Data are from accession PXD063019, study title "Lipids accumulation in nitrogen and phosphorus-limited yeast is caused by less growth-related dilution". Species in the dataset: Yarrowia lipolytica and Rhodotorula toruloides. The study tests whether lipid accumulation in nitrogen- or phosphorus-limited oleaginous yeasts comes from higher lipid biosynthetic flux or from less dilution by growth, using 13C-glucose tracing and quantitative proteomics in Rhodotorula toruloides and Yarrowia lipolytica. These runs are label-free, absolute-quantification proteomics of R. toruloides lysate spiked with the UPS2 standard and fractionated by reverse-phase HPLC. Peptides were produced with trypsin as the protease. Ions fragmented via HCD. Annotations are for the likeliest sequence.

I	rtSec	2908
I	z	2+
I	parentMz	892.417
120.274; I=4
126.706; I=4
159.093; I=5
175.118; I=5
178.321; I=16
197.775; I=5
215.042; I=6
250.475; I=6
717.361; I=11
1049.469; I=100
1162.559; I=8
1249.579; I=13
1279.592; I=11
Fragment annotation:
175.118	y1
1049.469	y10
1162.559	y11
1249.579	y12
1279.592	b13
717.361	b7-H2O
Leading candidate: YGSNLSIPASSSDMQAR [good, 90%]
Modified residues: none
Chemical formula: C73H118N22O28S
Monoisotopic mass: 1782.8207 Da
Explained intensity: 77%
Backbone bonds with an ion: 5 of 16
Residues whose order the peaks leave open: Y1-L5, P8-D13, M14-A16